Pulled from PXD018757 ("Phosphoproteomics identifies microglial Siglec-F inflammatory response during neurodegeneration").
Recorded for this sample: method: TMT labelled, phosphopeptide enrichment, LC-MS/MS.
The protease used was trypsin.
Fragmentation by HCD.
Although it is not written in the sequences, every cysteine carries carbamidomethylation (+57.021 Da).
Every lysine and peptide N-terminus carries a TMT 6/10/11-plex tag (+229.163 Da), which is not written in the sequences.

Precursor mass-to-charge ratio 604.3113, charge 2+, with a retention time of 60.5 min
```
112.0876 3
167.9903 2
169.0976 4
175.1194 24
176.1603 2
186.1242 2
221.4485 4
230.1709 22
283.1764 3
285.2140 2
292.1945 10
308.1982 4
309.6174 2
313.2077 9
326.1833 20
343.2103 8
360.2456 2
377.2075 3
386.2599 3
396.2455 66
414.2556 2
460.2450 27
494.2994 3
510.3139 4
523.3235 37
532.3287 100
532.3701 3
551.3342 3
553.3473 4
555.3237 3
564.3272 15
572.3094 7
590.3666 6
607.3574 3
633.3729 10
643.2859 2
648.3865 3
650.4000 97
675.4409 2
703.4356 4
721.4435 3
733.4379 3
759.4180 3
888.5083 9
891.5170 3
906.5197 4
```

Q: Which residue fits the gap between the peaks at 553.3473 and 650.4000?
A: Between the peaks lies a gap of 97.0527, matching proline (P), for which the residue mass is 97.0528.

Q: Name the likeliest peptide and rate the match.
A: M[Oxidation]T[Phospho]PPLPAR, 0.99

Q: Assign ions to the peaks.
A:
  112.0876 imm(R-NH3)
  175.1194 y1
  230.1709 intact tag
  308.1982 internal PPL
  326.1833 y3-NH3
  343.2103 y3
  377.2075 b1
  460.2450 b2-H3PO4
  553.3473 y5
  555.3237 precursor-H3PO4(2+)
  572.3094 precursor-CH4SO(2+)
  633.3729 y6-NH3
  650.4000 y6
  733.4379 y7-H3PO4